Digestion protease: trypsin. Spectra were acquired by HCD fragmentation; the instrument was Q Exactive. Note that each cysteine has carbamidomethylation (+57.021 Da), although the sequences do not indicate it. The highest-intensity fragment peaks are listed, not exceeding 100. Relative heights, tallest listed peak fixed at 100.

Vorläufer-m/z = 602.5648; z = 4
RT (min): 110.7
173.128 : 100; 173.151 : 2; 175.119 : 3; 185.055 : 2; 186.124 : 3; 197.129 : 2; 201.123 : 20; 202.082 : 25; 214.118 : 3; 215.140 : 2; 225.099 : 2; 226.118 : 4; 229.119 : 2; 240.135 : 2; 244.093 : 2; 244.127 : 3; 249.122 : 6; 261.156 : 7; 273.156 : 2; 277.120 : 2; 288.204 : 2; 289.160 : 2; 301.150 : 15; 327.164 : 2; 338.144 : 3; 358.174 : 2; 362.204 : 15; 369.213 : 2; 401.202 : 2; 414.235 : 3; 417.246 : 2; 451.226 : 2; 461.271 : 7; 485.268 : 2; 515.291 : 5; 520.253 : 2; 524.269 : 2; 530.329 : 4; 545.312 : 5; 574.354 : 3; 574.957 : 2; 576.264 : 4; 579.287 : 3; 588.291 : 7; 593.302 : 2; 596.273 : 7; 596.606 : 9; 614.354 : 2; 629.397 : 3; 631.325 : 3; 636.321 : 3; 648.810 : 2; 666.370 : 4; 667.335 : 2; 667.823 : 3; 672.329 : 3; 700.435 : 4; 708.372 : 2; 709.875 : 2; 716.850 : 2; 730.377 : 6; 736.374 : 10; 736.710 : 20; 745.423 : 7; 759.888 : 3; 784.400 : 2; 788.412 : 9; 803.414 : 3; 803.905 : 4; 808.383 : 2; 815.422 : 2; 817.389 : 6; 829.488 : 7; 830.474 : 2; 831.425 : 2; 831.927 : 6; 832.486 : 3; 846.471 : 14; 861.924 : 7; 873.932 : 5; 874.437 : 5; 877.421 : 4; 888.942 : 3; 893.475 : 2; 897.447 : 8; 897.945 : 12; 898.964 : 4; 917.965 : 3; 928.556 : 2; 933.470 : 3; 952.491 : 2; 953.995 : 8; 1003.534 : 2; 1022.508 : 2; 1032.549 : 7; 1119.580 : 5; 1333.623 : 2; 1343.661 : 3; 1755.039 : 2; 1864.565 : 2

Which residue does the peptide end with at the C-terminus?
K, that is, lysine.

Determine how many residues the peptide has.
The peptide is 22 residues long.

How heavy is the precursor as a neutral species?
2406.230 Da, where the mass equals 4 times (m/z − 1.00728).

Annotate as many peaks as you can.
173.13 -> a(2) | 186.12 -> internal NV-CO | 201.12 -> b(2) | 202.08 -> internal SN | 214.12 -> internal NV | 225.10 -> internal SH | 244.13 -> y(2)-NH3 | 261.16 -> y(2) | 301.15 -> internal SNV | 338.14 -> internal AHE | 362.20 -> y(3) | 414.24 -> internal LSNV | 451.23 -> internal IAHE | 461.27 -> y(4) | 524.27 -> b(10)-NH3^2 | 574.35 -> y(5) | 574.96 -> y(15)^3 | 614.35 -> b(6) | 636.32 -> y(17)^3 | 672.33 -> y(12)^2 | 736.37 -> y(20)^3 | 736.71 -> y(20)^3 iso1 | 745.42 -> y(7) | 784.40 -> y(14)-H2O^2 | 831.93 -> b(15)^2 | 846.47 -> y(8) | 861.92 -> y(15)^2 | 888.94 -> y(16)-NH3^2 | 897.45 -> y(16)^2 | 897.95 -> y(16)^2 iso1 | 933.47 -> b(9)-H2O | 954.00 -> y(17)^2 | 1003.53 -> y(18)^2 | 1032.55 -> y(9) | 1119.58 -> y(10) | 1343.66 -> y(12)

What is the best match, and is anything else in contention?
SLSNVIAHEISHSWTGNLVTNK
Confidence in the match: confident, 99%
Probable co-eluting peptide: EFVEAVLELR, charge 2, m/z 602.83; its peaks: 175.12 -> y(1) | 277.12 -> b(2) | 288.20 -> y(2) | 417.25 -> y(3) | 530.33 -> y(4) | 576.26 -> b(5) | 629.40 -> y(5) | 700.44 -> y(6)